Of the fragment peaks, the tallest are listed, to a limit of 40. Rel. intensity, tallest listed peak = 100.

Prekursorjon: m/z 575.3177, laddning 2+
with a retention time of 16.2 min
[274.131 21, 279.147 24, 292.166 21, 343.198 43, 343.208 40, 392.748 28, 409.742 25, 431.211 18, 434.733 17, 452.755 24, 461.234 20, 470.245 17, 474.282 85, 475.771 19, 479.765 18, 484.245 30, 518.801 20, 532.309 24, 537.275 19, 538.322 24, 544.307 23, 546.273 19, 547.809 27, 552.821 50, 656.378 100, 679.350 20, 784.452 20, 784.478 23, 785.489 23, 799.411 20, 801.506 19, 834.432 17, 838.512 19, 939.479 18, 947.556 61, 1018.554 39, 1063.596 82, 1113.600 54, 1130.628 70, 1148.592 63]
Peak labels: 343.20 = y3; 656.38 = y6; 784.48 = y7; 679.35 = b6; 452.76 = b8^2+; 1018.55 = b9
Best match: TTYKANKPNL
Confidence in the match: 0.99
Alternatives: none found
Modified residues: none
Elemental formula: C51H84N14O16
Calculated mass: 1148.6190 Da
Error: +1.6 ppm
Explained intensity: 19%
Bond coverage: 6 of 9
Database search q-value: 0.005
Precursor neutral mass: 1148.621 Da
Order taken from the database: T1-Y3, A5-N6

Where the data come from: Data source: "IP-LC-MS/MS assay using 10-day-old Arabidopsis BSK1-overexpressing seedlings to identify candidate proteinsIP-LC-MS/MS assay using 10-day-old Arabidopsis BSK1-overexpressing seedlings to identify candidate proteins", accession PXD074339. The sample was obtained from Arabidopsis thaliana. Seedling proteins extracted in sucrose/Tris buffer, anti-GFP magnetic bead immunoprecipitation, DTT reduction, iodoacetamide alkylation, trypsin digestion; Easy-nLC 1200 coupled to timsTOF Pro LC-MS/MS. Digestion protease: trypsin. Measured on timsTOF Pro (CID).